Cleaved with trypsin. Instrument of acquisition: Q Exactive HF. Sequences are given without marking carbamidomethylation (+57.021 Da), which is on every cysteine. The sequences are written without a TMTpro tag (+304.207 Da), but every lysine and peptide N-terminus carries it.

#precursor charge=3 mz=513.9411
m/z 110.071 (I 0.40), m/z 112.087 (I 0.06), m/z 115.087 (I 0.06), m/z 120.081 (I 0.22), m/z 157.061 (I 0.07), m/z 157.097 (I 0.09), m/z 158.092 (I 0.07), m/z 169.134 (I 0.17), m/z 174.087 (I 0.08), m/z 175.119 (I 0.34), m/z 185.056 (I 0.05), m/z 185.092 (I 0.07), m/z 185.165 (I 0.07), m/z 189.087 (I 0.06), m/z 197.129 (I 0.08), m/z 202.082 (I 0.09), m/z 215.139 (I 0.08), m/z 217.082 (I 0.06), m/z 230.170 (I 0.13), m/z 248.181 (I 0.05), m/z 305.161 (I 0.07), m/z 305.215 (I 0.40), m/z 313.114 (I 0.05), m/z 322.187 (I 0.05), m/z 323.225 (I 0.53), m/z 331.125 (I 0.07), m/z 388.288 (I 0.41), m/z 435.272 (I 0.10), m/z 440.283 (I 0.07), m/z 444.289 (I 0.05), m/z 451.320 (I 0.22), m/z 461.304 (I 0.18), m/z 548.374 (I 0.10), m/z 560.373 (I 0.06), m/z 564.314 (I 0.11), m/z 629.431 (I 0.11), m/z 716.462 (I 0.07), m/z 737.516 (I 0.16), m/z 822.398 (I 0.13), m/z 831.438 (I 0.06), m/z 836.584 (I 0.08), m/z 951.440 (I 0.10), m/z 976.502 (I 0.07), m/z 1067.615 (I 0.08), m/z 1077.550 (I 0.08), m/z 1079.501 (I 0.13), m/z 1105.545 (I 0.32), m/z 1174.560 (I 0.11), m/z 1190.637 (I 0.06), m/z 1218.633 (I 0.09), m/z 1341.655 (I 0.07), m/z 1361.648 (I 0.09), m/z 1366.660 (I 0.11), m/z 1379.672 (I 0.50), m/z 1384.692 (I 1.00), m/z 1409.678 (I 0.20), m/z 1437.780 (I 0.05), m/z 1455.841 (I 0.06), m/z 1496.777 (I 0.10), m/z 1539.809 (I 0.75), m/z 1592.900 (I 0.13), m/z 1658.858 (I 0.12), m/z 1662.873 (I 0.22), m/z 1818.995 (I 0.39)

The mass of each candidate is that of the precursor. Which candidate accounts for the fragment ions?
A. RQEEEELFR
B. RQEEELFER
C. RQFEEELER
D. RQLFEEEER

Choose A, RQEEEELFR.

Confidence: almost certain
Explained peaks: prec 1539.809; cleaved tag 305.215; y(1) 175.119; b(6) 1105.545; immonium F 120.081; y(6) 822.398; y(8) 1079.501; y(4) 564.314; y(3) 435.272; y(7) 951.440; b(7) 1218.633; a(6) 1077.550; y(1)-NH3 158.092; y(2)-NH3 305.161; b(5) 976.502; immonium R-NH3 112.087; a(7) 1190.637; y(2) 322.187